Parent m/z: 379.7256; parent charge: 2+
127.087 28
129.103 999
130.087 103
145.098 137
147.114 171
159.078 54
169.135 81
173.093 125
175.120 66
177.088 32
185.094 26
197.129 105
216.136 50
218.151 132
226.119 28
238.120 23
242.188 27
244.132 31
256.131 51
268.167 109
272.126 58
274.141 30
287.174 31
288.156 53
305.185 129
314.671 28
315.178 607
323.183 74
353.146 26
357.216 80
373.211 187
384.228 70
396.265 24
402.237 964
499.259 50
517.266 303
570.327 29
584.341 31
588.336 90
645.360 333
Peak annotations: y1 at 147.114 | y2 at 218.151 | y3 at 305.185 | y4 at 402.237 | y5 at 517.266 | y6 at 645.360 | y6++ at 323.183 | b2 at 242.188 | b3 at 357.216 | y1-H2O at 129.103 | y1-NH3 at 130.087 | y3-H2O at 287.174 | y3-NH3 at 288.156 | y4-H2O at 384.228 | y5-H2O at 499.259 | y6-NH3++ at 314.671 | int(SA) at 159.078 | int(PS) at 185.094 | int(KD-CO) at 216.136 | int(PSA-H2O) at 238.120 | int(KD) at 244.132 | int(PSA) at 256.131
Likeliest peptide: IKDPSAK
Certainty: 0.99
Mods: none
Chemical formula: C33H59N9O11
Monoisotopic mass: 757.4334 Da
Precursor mass error: +4.3 ppm
Cleavages seen: 6 of 6
Observed mass: 757.437 Da
Residues whose order the peaks leave open: none

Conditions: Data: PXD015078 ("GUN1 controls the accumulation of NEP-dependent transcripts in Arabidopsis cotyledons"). Source species: Arabidopsis thaliana. The sample: strain: Col-0; genotype: wild type; material: seedlings (cotyledons); treatment: lincomycin; time: 6 days after sowing; extract: soluble protein fraction. Protease used: trypsin. Note that the instrument was Q Exactive.